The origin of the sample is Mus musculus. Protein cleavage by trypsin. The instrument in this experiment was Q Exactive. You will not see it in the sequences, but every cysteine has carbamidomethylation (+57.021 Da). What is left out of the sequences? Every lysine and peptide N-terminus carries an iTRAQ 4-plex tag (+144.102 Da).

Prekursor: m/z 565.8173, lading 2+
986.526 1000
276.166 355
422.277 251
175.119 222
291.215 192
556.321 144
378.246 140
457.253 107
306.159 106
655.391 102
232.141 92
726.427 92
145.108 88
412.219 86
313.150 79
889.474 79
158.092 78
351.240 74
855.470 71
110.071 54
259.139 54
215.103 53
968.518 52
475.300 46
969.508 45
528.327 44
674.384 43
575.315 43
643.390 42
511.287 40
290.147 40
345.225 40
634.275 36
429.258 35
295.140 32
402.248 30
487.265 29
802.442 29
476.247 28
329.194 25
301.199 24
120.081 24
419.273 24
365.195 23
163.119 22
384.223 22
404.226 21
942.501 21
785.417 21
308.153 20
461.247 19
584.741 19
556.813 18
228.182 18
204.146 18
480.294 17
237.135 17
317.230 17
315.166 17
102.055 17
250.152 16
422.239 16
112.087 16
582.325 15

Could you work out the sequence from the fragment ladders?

Precursor at m/z 565.8173 and 2+, hence neutral mass 1129.620 Da.

Stepping through the y ions from the C-terminus, beginning from water plus a proton (19.018):
y1 175.119: +156.101 = R
y2 276.166: +101.047 = T
y4 476.247: +200.081 = tentatively A + E, order unknown
y5 575.315: +99.068 = V
y6 674.384: +99.069 = V
y7 802.442: +128.058 = Q
y8 889.474: +87.032 = S
Delta (MH+ - last y): 241.15 = P with the terminal +144.10

Reading from the N-terminal end, the b series starts at a proton (1.007):
b2 329.194: +328.187 = tentatively P + S, after taking off the terminal +144.10, order unknown
b3 457.253: +128.059 = Q
b4 556.321: +99.068 = V
b5 655.391: +99.070 = V
b6 726.427: +71.036 = A
b7 855.470: +129.043 = E
MH+ minus water minus the last b ion: 257.15 = tentatively R + T, order unknown

Peptide: PSQVVAETR | calculated mass: 1129.621 Da.

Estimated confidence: 0.99
Fragment ions: 102.06 (immonium E) | 112.09 (immonium R-17) | 145.11 (intact tag) | 158.09 (y1-17) | 175.12 (y1) | 259.14 (y2-17) | 276.17 (y2) | 301.20 (a2) | 315.17 (SQV internal) | 329.19 (b2) | 429.26 (a3) | 457.25 (b3) | 476.25 (y4) | 528.33 (a4) | 556.32 (b4) | 556.81 (precursor-18^2) | 575.32 (y5) | 655.39 (b5) | 674.38 (y6) | 726.43 (b6) | 785.42 (y7-17) | 802.44 (y7) | 855.47 (b7) | 889.47 (y8)